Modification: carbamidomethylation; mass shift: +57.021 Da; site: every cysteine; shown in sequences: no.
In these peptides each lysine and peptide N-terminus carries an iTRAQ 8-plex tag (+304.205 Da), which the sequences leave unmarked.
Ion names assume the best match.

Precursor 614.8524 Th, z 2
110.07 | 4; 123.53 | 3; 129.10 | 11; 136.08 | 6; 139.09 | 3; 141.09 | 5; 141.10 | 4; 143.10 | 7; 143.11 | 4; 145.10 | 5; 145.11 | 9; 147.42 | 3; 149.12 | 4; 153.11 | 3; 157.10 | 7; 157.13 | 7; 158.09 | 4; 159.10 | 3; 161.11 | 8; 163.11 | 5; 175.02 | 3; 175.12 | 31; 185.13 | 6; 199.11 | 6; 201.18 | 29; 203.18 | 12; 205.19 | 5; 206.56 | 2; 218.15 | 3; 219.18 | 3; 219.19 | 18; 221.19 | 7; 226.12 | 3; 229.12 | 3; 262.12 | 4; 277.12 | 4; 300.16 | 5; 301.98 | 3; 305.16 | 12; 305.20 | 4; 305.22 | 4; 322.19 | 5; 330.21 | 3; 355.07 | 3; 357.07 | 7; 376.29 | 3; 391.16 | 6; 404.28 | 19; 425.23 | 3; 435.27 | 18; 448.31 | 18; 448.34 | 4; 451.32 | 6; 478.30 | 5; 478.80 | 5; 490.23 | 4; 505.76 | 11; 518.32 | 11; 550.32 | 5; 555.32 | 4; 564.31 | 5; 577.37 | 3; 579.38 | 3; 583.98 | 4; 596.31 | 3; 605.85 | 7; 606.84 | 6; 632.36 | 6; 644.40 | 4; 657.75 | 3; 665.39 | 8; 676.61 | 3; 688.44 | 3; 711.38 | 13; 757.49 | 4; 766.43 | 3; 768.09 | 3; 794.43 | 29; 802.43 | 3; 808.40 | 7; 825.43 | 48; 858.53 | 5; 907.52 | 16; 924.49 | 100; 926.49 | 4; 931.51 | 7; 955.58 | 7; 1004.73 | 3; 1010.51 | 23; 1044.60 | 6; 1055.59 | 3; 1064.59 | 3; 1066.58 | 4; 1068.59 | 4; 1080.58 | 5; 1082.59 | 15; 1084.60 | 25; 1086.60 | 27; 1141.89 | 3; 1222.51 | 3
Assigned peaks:
- 158.09: y1-NH3
- 175.12: y1
- 305.16: y2-NH3
- 305.22: tag ion
- 322.19: y2
- 376.29: a1
- 391.16: internal-NFE
- 404.28: b1
- 435.27: y3
- 518.32: b2
- 564.31: y4
- 605.85: precursor-H2O^2+
- 665.39: b3
- 711.38: y5
- 766.43: a4
- 794.43: b4
- 808.40: y6-NH3
- 825.43: y6
- 907.52: b5
Proposed peptide: VNFEIFR
Confidence: 99%
Mods: only the fixed ones
Bonds covered: 6 of 6
Residues whose order the peaks leave open: none

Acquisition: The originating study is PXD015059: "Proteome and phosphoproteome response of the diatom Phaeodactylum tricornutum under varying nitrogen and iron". Sample species: Phaeodactylum tricornutum. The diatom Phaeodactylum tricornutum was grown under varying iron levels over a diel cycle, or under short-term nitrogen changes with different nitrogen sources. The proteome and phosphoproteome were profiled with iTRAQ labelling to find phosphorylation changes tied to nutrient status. The sample: material: cells; fraction: fraction 1. The peptides were measured on LTQ Orbitrap Velos.